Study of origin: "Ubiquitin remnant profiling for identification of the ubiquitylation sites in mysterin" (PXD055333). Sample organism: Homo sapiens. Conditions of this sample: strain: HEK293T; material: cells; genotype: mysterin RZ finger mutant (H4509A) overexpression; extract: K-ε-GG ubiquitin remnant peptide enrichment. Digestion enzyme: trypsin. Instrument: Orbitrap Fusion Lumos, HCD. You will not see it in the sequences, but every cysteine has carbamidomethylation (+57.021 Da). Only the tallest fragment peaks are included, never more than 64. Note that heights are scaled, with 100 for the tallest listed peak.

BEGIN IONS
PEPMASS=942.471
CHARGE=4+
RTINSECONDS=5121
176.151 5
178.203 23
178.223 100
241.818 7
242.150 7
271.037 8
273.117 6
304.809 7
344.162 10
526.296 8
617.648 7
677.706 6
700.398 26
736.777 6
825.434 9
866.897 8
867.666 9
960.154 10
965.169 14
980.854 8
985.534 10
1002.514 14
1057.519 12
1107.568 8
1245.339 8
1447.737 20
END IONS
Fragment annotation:
700.398,y6
1057.519,y17^2
965.169,y24^3
273.117,b4
344.162,b5
1107.568,b21^2
Peptide call: AGGSASAMLQPLLDNQVGFK[GG]NM[Oxidation]QNVEHVPLSLDR (toss-up, 55%); else AGGSASAM[Oxidation]LQPLLDNQVGFK[GG]NMQNVEHVPLSLDR (long shot, 5%)